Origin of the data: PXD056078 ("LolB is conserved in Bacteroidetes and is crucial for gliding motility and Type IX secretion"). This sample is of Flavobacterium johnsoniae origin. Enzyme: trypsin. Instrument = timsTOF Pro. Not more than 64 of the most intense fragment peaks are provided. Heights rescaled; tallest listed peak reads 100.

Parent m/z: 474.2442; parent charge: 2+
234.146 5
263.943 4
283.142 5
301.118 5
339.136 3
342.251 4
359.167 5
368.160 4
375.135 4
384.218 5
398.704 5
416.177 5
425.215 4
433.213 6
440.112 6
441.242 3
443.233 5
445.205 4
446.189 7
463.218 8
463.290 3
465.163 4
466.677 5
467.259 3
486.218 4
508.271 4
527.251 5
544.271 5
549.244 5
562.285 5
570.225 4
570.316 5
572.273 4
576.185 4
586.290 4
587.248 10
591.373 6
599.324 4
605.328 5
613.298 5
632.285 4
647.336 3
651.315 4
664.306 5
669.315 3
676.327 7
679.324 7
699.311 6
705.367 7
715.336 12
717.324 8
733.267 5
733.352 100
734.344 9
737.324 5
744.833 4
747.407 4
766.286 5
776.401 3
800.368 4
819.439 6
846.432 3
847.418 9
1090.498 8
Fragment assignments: 234.146 is y2 +SK | 463.218 is y4 +ND | 562.285 is y5 +V | 676.327 is y6 +N | 733.352 is y7 +G | 846.432 is y8 +L | 599.324 is b6 | 445.205 is y4-18 | 446.189 is y4-17 | 544.271 is y5-18 | 715.336 is y7-18 | 467.259 is b5-18 | 416.177 is internal VNDS
Interpretation: TLGNVNDSK
Probability correct: 99%
PTMs: none; Elemental formula: C38H66N12O16; Calculated monoisotopic mass: 946.4720 Da; Matched intensity: 40%; Bonds covered: 7 of 8; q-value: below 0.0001; Observed mass: 946.474 Da